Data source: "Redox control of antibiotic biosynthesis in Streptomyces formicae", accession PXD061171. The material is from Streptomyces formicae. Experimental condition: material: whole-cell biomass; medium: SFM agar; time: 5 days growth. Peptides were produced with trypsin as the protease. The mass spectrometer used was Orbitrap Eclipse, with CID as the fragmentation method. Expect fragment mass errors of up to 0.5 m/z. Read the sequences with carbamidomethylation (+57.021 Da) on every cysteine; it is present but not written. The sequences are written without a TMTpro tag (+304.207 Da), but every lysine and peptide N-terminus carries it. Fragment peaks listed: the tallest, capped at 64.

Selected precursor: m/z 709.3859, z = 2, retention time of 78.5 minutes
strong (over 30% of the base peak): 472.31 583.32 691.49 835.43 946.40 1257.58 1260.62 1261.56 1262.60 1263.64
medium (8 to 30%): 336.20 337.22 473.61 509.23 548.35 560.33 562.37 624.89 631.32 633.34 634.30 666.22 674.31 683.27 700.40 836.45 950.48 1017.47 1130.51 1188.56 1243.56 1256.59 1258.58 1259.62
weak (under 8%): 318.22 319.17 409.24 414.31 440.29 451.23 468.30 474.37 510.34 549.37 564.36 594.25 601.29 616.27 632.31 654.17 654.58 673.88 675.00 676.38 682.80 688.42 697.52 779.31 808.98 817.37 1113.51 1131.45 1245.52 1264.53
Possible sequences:
  YDAYEALLR (almost certain, 99%)
Chemical formula: C59[13C]7H101N13[15N]2O19; Calculated monoisotopic mass: 1416.7574 Da; Mass error: -0.1 ppm; Explained intensity: 31%; Cleavages seen: 8 of 8; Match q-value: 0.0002; Measured neutral mass: 1416.757 Da; Residues whose order the peaks leave open: none
Fragment assignments: a1 = 440.29, b1 = 468.30, y4 = 472.31, b2 = 583.32, y5 = 601.29, b3 = 654.17, precursor-H2O^2 = 700.40, b4 = 817.37, y7 = 835.43, y7+i = 836.45, b5 = 946.40, y8 = 950.48, b6 = 1017.47, b7-NH3 = 1113.51, b7 = 1130.51, b7+i = 1131.45, b8 = 1243.56